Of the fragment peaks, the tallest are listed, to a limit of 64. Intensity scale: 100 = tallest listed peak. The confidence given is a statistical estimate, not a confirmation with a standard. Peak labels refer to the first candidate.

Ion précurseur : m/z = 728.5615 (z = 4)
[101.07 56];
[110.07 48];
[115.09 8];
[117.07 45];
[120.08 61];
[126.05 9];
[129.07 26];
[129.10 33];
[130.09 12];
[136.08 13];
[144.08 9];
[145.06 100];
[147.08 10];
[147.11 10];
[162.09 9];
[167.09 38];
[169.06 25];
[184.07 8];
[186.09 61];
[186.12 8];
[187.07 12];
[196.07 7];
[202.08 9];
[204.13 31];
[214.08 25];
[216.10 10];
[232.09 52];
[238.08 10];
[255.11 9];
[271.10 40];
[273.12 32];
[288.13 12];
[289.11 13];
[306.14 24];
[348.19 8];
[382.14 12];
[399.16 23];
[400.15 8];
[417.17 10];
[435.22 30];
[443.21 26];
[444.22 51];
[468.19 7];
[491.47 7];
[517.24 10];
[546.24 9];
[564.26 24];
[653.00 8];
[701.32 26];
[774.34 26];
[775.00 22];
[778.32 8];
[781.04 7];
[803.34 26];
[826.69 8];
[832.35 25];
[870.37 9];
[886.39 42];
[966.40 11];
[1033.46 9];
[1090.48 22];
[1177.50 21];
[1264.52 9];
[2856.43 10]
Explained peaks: y1 +K 147.11; y2 +G 204.13; y4 +GS 348.19; y5 +S 435.22; y6 +E 564.26; y7 +H 701.32; y9 +GQ 886.39; y10 +F 1033.46; y10 2+ 517.24; y11 +G 1090.48; y12 +S 1177.50; y20 2+ 966.40; y24 3+ 774.34; y25 3+ +S 803.34; y26 3+ +S 832.35; b2 +SG 145.06; b3 +S 232.09; b4 +G 289.11; b5 +Q 417.17; y1-H2O 129.10; y1-NH3 130.09; y2-H2O 186.12; b3-H2O 214.08; b4-H2O 271.10; b5-H2O 399.16; b5-NH3 400.15; a2 117.07; int(GSG-H2O) 184.07; int(GQ) 186.09; int(GSG) 202.08; int(QS) 216.10; int(SGQ-H2O) 255.11; int(SGQ) 273.12; imm. Q 101.07; imm. H 110.07; imm. F 120.08
ID: SGSGQSSGFGQH[+57.0215]GSGSGQSSGFGQHESGSGK [likely]

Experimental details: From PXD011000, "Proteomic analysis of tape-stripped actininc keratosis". The sample was taken from Homo sapiens. Protease: trypsin. Spectra from Q Exactive, fragmentation method HCD.